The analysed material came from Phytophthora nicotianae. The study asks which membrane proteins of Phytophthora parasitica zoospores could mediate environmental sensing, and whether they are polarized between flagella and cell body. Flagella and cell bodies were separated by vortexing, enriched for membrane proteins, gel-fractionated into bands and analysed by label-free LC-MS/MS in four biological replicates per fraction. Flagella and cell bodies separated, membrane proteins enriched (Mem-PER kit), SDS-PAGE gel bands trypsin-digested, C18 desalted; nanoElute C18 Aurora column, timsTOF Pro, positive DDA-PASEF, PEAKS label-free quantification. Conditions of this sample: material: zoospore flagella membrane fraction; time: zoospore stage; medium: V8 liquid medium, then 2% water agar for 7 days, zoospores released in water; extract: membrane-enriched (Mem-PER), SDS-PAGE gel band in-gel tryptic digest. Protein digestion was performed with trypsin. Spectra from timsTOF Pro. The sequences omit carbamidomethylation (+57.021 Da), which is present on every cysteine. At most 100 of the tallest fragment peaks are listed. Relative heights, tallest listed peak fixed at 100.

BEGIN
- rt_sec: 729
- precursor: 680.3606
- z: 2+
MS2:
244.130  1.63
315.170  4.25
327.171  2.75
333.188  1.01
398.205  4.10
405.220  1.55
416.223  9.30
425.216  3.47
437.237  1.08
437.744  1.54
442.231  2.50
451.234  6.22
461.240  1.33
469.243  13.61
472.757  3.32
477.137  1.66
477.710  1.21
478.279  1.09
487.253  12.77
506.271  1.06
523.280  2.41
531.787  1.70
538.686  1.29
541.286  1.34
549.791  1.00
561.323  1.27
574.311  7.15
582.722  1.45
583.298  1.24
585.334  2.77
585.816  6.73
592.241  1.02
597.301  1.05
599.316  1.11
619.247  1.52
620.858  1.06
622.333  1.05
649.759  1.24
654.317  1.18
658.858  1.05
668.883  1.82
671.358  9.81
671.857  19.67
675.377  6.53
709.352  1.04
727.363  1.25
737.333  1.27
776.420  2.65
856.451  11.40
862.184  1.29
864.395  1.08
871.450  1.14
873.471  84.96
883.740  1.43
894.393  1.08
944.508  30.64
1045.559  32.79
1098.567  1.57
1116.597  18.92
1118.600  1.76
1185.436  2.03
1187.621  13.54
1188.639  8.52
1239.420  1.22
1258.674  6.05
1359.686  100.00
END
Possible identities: {"TAAATAPTTIENAK": "99%"}
Mass error: +1.8 ppm | Explained intensity: 61% | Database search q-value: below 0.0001 | Protein's organism: Phytophthora nicotianae | Residues whose order the peaks leave open: E11-K14
Fragment annotation: 461.240: y4+ | 574.311: y5+ | 675.377: y6+ | 776.420: y7+ | 873.471: y8+ | 437.237: y8++ | 944.508: y9+ | 472.757: y9++ | 1045.559: y10+ | 523.280: y10++ | 1116.597: y11+ | 1187.621: y12+ | 1258.674: y13+ | 244.130: b3+ | 315.170: b4+ | 487.253: b6+ | 856.451: y8-NH3+ | 1098.567: y11-H2O+ | 549.791: y11-H2O++ | 398.205: b5-H2O+ | 469.243: b6-H2O+ | 671.358: parent-H2O++ | 671.857: parent-NH3++